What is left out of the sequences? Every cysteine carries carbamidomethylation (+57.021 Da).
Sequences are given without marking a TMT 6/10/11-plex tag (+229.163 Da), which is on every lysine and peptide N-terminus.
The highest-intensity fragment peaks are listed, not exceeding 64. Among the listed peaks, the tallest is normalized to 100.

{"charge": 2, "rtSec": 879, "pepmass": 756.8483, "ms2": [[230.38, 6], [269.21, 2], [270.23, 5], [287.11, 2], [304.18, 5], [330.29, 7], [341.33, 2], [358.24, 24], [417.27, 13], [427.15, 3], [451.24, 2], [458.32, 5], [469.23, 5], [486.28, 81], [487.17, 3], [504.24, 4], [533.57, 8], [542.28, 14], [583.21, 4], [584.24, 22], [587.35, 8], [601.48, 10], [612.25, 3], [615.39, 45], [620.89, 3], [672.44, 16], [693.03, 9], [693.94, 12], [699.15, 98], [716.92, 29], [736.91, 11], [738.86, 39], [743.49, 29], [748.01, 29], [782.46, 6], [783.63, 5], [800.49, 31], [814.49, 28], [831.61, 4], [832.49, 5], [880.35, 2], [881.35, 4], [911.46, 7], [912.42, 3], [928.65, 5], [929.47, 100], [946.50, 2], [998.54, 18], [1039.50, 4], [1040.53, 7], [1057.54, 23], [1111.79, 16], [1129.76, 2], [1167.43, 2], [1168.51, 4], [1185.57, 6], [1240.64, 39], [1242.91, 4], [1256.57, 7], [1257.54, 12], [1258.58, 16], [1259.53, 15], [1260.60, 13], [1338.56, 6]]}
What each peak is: 287.11 [y2-NH3] | 304.18 [y2] | 330.29 [a1] | 358.24 [b1] | 417.27 [y3] | 458.32 [a2] | 469.23 [b2-NH3] | 486.28 [b2] | 487.17 [b2 13C] | 584.24 [y4] | 587.35 [a3] | 615.39 [b3] | 672.44 [y6-H3PO4] | 699.15 [y5] | 743.49 [b4] | 748.01 [p-H2O++] | 800.49 [y7-H3PO4] | 814.49 [b5] | 880.35 [y7-H2O] | 881.35 [y7-NH3] | 911.46 [b6-H2O] | 929.47 [b6 or y8-H3PO4] | 998.54 [b7-H3PO4] | 1057.54 [y9-H3PO4] | 1240.64 [b9-H3PO4] | 1338.56 [b9]
Top hit: QQEQADS[+79.9663]LER
Probability correct: 99%
Modifications: phosphorylation on S7; Molecular formula: C55[13C]4H99N17[15N]O26P; Matched intensity: 68%; Backbone bonds with an ion: 9 of 9; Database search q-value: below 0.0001; Taxon: Homo sapiens; Neutral mass: 1511.682 Da; Order not shown by the fragments: none

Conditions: Sample: Homo sapiens. Conditions of this sample: strain: ALL-5 primary acute lymphoblastic leukemia cells; material: cells (G1 phase, elutriated); health: acute lymphoblastic leukemia; medium: Iscove's Modified Dulbecco's Medium with supplements; extract: phosphopeptide enriched (TiO2 and Fe-NTA). Cleaved with trypsin. MS instrument: Orbitrap Fusion Lumos. The fragment scans are low resolution (about ±0.5 m/z).